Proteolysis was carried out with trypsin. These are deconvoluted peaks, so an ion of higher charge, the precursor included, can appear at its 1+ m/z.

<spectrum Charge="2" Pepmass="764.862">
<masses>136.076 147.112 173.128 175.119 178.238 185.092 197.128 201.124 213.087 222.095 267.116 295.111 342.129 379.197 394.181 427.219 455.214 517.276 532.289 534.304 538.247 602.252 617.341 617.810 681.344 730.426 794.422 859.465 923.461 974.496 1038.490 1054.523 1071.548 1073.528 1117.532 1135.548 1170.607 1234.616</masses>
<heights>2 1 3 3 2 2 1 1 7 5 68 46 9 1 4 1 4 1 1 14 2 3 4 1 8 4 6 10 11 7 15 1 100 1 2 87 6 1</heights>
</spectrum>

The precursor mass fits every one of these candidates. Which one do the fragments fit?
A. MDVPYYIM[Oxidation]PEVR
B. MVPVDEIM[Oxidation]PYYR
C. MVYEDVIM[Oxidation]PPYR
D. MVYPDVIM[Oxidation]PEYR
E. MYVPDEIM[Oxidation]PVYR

E, i.e. MYVPDEIM[Oxidation]PVYR. Count the b and y ions that match: 2 for A, 1 for B, 4 for C, 5 for D and 11 for E.

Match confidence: 0.99
Fragment ions: y9-CH4SO (1071.548), y9 (1135.548), a2 (267.116), b2 (295.111), y8 (1038.490), y4 (534.304), y7 (923.461), y7-CH4SO (859.465), int(PDE) (342.129), y5 (681.344), y8-CH4SO (974.496), int(PD) (213.087), y6 (794.422), int(PDEI) (455.214), y6-CH4SO (730.426), b3 (394.181), y5-CH4SO (617.341), int(PDEIM[Oxidation]) (602.252), y1 (175.119), Imm-Y (136.076), y9-H2O (1117.532), int(PD-CO) (185.092), y10²⁺ (617.810), int(VP) (197.128), y10 (1234.616), y4-NH3 (517.276)